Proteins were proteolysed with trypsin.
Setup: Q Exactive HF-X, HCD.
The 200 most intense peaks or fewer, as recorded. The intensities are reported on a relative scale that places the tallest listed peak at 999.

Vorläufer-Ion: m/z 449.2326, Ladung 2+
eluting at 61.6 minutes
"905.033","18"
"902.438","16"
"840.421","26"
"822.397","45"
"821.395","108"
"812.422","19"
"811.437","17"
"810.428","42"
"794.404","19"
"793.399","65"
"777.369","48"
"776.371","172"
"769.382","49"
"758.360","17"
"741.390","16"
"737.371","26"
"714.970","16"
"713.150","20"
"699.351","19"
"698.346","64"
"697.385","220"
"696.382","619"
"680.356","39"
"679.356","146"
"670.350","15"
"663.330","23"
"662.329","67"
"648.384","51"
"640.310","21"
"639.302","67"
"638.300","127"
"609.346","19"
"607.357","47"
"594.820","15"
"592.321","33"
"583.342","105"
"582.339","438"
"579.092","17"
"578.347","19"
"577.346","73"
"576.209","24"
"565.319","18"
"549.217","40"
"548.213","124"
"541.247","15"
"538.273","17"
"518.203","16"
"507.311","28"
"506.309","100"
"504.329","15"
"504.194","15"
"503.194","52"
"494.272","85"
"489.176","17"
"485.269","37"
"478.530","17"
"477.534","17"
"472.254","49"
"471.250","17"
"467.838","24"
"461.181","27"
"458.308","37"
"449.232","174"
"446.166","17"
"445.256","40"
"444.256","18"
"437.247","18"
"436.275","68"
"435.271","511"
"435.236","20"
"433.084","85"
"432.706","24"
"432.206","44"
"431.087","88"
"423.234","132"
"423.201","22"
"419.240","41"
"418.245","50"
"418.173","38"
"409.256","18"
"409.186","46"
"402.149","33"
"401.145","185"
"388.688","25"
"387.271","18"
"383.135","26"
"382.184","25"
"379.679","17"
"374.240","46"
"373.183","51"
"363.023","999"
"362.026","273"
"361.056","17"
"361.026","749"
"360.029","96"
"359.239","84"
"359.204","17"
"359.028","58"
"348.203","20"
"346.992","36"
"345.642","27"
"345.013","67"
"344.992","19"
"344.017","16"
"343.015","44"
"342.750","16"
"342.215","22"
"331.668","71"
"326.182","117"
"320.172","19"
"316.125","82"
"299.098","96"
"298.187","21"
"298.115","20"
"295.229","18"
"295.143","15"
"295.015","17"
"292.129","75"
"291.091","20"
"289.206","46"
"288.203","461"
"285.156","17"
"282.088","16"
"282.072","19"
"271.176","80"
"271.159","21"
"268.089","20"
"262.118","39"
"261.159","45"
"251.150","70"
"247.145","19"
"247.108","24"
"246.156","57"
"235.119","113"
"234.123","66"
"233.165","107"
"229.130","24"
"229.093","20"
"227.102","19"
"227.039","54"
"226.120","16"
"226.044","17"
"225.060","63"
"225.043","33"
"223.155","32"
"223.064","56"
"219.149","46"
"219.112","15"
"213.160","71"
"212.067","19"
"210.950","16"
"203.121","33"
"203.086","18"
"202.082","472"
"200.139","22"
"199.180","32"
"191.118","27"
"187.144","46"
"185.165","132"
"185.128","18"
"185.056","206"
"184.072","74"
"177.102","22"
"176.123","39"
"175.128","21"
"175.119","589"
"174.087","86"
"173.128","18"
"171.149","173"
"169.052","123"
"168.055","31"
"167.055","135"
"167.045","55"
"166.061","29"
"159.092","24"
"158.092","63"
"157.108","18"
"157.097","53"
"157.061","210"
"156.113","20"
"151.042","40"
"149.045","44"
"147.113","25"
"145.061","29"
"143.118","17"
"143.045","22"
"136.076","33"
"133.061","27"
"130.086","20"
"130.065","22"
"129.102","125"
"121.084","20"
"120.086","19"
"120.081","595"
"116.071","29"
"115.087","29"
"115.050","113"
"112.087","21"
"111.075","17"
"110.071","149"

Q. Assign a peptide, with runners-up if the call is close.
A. SNNFFLR [99%]

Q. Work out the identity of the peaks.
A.
R-NH3 immonium	112.087
F immonium	120.081
F immonium isotope	121.084
y1-H2O	157.108
y1-NH3	158.092
a2	174.087
y1	175.119
y1 isotope	176.123
b2-H2O	184.072
b2-NH3	185.056
b2	202.082
b2 isotope	203.086
y2-NH3	271.176
y2	288.203
y2 isotope	289.206
b3-H2O	298.115
b3-NH3	299.098
b3	316.125
internal NFF	409.186
y3-NH3	418.245
y3	435.271
y3 isotope	436.275
b4-NH3	446.166
precursor²⁺	449.232
y4-NH3	565.319
y4	582.339
y4 isotope	583.342
y5-NH3	679.356
y5-NH3 isotope	680.356
y5	696.382
y5 isotope	697.385
y6-NH3	793.399
y6-NH3 isotope	794.404
y6	810.428
y6 isotope	811.437
Probable second peptide in the scan: TDRVPEAAFLAR, charge 3, m/z 449.25; its peaks: y2 246.156, y3 359.239, b3 373.183, b4 472.254, y4 506.309, y5 577.346, y6 648.384, b6 698.346, b7 769.382, b8 840.421